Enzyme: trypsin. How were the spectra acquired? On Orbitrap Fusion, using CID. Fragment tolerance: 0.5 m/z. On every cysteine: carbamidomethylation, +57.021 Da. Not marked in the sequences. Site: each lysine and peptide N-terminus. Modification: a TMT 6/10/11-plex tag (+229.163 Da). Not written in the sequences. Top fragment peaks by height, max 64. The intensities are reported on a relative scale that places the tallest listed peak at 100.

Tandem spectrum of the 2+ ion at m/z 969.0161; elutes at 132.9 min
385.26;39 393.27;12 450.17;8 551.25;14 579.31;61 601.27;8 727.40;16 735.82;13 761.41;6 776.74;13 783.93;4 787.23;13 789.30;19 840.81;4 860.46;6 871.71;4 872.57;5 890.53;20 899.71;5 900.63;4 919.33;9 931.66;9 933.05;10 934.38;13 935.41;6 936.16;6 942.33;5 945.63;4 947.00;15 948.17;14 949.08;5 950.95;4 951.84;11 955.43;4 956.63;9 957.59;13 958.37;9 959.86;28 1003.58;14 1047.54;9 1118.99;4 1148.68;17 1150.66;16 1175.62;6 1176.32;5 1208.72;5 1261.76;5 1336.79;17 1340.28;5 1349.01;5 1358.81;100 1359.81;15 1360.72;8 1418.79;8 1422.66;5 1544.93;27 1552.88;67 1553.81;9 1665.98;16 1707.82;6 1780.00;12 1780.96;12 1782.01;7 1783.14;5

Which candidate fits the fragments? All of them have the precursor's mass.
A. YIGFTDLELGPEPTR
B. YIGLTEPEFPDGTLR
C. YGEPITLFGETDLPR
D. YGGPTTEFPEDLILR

Answer: C

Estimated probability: 0.99
Fragment annotation: 385.26 -> y3, 393.27 -> b1, 450.17 -> b2, 551.25 -> a3, 579.31 -> b3, 601.27 -> y5, 761.41 -> a5, 787.23 -> y7, 789.30 -> b5, 872.57 -> b6-18, 890.53 -> b6, 934.38 -> y8, 935.41 -> y8 isotope, 959.86 -> p-18^2, 1003.58 -> b7, 1047.54 -> y9, 1148.68 -> y10, 1150.66 -> b8, 1261.76 -> y11, 1336.79 -> b10, 1358.81 -> y12, 1359.81 -> y12 isotope, 1544.93 -> y14, 1552.88 -> b12, 1553.81 -> b12 isotope, 1665.98 -> b13